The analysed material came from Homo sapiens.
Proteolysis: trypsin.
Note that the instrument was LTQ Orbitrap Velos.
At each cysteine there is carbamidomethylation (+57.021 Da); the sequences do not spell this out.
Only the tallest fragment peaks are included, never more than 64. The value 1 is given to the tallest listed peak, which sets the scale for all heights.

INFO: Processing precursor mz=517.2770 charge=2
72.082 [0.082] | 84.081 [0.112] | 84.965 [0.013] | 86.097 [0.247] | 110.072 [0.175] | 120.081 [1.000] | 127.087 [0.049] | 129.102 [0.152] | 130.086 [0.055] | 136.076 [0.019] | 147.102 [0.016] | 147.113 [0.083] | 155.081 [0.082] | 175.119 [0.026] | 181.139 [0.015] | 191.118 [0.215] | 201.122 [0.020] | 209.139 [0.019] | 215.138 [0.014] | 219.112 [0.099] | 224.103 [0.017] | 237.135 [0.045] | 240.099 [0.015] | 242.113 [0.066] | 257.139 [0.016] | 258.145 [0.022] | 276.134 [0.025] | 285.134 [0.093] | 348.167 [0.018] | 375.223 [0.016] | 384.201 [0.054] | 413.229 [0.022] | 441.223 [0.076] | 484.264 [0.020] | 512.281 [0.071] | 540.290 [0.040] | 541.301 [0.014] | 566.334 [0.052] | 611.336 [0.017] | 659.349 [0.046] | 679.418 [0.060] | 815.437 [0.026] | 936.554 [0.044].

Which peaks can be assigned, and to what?
147.113: y1 +K, 375.223: y3 +VE, 512.281: y4 +H, 659.349: y5 +F, 815.437: y7 +GV, 219.112: b2 +FA, 276.134: b3 +G, 129.102: y1-H2O, 130.086: y1-NH3, 258.145: y2-H2O, 191.118: a2, 209.139: int HV-CO, 237.135: int HV, 257.139: int FH-CO, 285.134: int FH, 384.201: int VFH, 441.223: int GVFH, 72.082: imm(V), 84.081: imm(K-NH3), 110.072: imm(H), 120.081: imm(F)

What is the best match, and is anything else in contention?
FAGVFHVEK
Conf.: very high
Other contenders: -

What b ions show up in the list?
b2 and b3.

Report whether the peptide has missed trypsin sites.
No missed cleavages.